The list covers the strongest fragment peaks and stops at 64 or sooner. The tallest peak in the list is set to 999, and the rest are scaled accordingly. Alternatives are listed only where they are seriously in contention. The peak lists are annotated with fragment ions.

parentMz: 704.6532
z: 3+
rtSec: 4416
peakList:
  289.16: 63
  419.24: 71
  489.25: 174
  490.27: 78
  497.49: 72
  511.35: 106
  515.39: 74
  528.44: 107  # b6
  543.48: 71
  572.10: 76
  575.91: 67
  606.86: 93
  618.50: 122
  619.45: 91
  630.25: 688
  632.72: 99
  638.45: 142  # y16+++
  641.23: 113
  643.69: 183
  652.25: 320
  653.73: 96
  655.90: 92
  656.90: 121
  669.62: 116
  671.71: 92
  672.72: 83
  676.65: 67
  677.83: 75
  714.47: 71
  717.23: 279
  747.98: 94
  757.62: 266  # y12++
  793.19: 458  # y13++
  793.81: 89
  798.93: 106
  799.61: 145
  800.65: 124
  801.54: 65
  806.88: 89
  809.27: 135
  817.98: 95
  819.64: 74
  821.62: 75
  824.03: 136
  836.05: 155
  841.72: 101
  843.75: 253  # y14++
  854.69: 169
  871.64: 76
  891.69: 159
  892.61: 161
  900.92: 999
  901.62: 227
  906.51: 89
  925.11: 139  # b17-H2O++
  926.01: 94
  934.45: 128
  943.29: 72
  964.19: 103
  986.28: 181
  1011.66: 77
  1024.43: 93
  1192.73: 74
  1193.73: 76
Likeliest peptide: AAGLNTASDYYATHWEDAR (90%)
Modified residues: none | Chemical formula: C92H130N26O32 | Calculated mass: 2110.9344 Da | Backbone bonds with an ion: 4 of 18 | Protein: Probable cobyric acid synthase (cobQ, A0A8T5D1V9) | Location: 101-119 | Precursor neutral mass: 2110.938 Da | Residues whose order the peaks leave open: A1-G3, L4-N5, S8-R19

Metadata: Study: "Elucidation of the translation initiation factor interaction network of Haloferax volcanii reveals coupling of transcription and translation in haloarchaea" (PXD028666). The sample was taken from Haloferax volcanii. Conditions of this sample: material: cytoplasmic extract, nickel affinity eluate; extract: His6-tag co-affinity isolation, tryptic digest. The proteins were cleaved with trypsin. Mass spectrometer LTQ Orbitrap Velos, fragmentation CID. MS2 resolution: low (0.5 m/z tolerance).